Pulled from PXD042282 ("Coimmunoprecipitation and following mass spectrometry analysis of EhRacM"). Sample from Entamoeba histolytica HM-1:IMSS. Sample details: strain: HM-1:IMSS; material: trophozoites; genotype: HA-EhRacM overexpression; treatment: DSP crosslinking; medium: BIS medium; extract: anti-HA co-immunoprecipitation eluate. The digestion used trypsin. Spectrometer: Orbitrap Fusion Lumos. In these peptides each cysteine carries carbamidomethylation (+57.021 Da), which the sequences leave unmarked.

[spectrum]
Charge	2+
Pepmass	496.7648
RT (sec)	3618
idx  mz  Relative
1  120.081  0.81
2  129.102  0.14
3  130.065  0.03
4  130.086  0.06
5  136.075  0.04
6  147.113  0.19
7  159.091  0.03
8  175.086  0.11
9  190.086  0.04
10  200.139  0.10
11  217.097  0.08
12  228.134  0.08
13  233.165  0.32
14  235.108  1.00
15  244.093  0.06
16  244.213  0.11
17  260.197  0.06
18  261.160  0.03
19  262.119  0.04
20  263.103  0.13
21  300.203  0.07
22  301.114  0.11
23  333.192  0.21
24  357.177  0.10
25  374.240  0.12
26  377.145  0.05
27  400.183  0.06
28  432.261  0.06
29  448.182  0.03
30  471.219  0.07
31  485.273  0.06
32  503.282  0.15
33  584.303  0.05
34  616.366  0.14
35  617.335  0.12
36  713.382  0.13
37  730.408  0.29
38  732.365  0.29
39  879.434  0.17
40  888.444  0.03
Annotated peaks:
m/z 120.081: imm. F
m/z 129.102: y1-H2O
m/z 130.086: y1-NH3
m/z 147.113: y1
m/z 159.091: imm. W
m/z 233.165: a2
m/z 261.160: b2
m/z 301.114: internal DGQ
m/z 333.192: y2
m/z 400.183: internal DGQV
m/z 432.261: y3
m/z 448.182: internal FDGQ
m/z 617.335: y5
m/z 732.365: y6
m/z 879.434: y7
Proposed peptides:
1. LFDGQVWK 0.99
Mods: none; Chemical formula: C48H69N11O12; Mass error: +2.3 ppm; Matched intensity: 46%; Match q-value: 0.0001; Neutral mass: 991.515 Da; Order not fixed by the main ion series: G4-Q5